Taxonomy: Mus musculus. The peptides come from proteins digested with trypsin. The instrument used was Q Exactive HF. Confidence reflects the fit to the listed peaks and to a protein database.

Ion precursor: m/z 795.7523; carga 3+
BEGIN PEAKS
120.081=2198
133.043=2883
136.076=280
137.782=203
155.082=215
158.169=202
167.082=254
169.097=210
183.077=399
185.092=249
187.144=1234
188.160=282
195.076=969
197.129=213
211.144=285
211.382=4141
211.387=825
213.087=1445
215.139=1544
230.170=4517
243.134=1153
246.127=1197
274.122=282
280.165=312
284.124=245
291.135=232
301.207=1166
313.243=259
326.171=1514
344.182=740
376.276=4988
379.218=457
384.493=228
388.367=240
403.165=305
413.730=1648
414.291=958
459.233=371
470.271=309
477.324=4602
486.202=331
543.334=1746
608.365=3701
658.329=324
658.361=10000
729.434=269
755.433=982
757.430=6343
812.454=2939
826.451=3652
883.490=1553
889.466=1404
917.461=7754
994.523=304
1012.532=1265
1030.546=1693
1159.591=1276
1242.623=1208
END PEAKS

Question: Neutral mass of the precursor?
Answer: Computed: 2384.235 Da. Method: (m/z − 1.00728) × 3.

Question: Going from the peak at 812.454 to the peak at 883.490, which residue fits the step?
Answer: A difference of 71.036 is observed; it matches alanine (A), residue mass 71.037.

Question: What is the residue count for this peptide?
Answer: Peptide length = 17 residues.

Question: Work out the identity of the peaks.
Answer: y1 = 376.28, y2 = 477.32, y3 = 608.37, y4 = 755.43, y5 = 812.45, y6 = 883.49, y7 = 1012.53, b1 = 301.21, b2 = 414.29, b3 = 543.33, b4 = 658.36, b5 = 757.43, b6 = 917.46, b7 = 1030.55, b8 = 1159.59, y7-H2O = 994.52, b9-H2O = 1242.62, a5 = 729.43, a6 = 889.47, internal TI-CO = 187.14, internal TI-H2O = 197.13, internal TI = 215.14, internal LE = 243.13, internal C[Carbamidomethyl]I-CO = 246.13, internal C[Carbamidomethyl]I = 274.12, internal IET-H2O = 326.17, internal IET = 344.18, internal C[Carbamidomethyl]IE = 403.17, Imm-F = 120.08, Imm-C(cam) = 133.04, intact tag = 230.17

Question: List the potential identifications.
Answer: [TMT6plex]-ALEDVC[Carbamidomethyl]IETIEAGFMTK[TMT6plex] (very strong)